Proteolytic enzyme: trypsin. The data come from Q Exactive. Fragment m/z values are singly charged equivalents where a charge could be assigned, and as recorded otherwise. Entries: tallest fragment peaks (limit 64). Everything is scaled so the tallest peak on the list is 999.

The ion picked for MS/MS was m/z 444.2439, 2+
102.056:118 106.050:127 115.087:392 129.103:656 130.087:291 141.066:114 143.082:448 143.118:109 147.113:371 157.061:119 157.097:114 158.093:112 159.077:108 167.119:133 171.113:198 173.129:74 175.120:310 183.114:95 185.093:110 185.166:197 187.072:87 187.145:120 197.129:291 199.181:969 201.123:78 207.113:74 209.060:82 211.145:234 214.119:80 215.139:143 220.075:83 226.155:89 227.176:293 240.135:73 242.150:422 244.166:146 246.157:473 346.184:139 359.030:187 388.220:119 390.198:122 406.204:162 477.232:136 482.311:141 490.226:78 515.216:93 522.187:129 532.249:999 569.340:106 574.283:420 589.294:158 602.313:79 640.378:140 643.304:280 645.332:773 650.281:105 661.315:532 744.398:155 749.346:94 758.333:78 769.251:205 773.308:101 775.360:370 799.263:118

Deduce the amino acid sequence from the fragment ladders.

In neutral form, the 2+ precursor at m/z 444.2439 has a mass of 886.473 Da.

Reading the y ions from the C-terminus, with water plus a proton (19.018) as the start:
y1 147.113: +128.095 = K
y3 390.198: +243.085 = a gap (could be D + Q, or E + N, or G + W, in either order)
y4 477.232: +87.034 = S
y5 574.283: +97.051 = P
y6 661.315: +87.032 = S
What remains between the final y ion and the whole peptide (MH+)? 226.17 = tentatively L/I + L/I

So far the sequence reads [226.17]SPS[243.085]K, with masses in place of the unread parts.

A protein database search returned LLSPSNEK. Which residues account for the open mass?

226.17 Da is LL, whose residues add up to 226.168.
243.085 Da is NE, whose residues add up to 243.086.
Whole peptide: calculated 886.476 Da, measured 886.473.

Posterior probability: 99%
Labelled peaks: 147.113 y1; 390.198 y3; 477.232 y4; 574.283 y5; 661.315 y6; 227.176 b2; 129.103 y1-H2O; 130.087 y1-NH3; 643.304 y6-H2O; 199.181 a2; 102.056 imm E